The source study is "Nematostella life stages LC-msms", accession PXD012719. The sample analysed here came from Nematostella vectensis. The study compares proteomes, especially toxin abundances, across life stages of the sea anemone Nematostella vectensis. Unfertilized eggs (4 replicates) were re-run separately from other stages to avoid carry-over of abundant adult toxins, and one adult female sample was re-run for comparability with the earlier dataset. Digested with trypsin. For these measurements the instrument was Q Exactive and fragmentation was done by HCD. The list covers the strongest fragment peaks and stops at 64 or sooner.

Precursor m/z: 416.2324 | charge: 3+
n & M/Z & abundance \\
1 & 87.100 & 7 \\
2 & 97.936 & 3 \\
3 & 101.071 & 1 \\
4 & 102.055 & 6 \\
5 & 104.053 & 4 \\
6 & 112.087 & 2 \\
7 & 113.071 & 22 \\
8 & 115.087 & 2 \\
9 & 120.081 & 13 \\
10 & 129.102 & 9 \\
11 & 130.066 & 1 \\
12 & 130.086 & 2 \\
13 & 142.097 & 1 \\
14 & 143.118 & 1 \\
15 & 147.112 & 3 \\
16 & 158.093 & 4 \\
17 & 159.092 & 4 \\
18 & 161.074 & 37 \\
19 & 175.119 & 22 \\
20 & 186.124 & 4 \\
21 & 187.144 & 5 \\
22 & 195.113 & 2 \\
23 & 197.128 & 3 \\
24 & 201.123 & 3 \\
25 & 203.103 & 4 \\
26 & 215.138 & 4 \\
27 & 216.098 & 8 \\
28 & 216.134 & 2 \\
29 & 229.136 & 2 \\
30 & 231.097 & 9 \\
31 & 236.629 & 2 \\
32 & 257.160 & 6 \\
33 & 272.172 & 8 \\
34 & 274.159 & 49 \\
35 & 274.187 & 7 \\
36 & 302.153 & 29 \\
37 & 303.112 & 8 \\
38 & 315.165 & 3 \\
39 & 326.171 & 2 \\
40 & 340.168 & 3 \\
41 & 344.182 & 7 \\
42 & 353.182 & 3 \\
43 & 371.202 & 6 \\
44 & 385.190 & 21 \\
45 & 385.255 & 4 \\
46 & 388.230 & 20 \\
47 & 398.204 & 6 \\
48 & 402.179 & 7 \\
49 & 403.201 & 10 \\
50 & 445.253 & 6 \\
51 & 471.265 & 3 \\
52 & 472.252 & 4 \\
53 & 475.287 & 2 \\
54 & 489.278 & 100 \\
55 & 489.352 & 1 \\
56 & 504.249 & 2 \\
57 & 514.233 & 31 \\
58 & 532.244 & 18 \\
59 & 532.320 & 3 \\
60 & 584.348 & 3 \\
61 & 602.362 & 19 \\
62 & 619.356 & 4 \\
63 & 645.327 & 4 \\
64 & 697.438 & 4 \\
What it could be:
#1 (cam)-MITEIITNVR 70%
#2 none of these 30%
Explained peaks:
- imm(E), 102.055
- imm(M), 104.053
- imm(R-17), 112.087
- y1-17, 158.093
- a1, 161.074
- y1, 175.119
- IT-28 internal, 187.144
- IT-18 internal, 197.128
- TE-28 internal, 203.103
- IT internal, 215.138
- TN internal, 216.098
- TE internal, 231.097
- y4-17(2+), 236.629
- y2-17, 257.160
- a2, 274.159
- y2, 274.187
- b2, 302.153
- TNV internal, 315.165
- ITE-18 internal, 326.171
- ITE internal, 344.182
- y3-17, 371.202
- b3-18, 385.190
- y3, 388.230
- b3, 403.201
- y4-18, 471.265
- y4-17, 472.252
- y4, 489.278
- a4, 504.249
- b4-18, 514.233
- b4, 532.244
- y5-18, 584.348
- y5, 602.362
- b5, 645.327
- y6-18, 697.438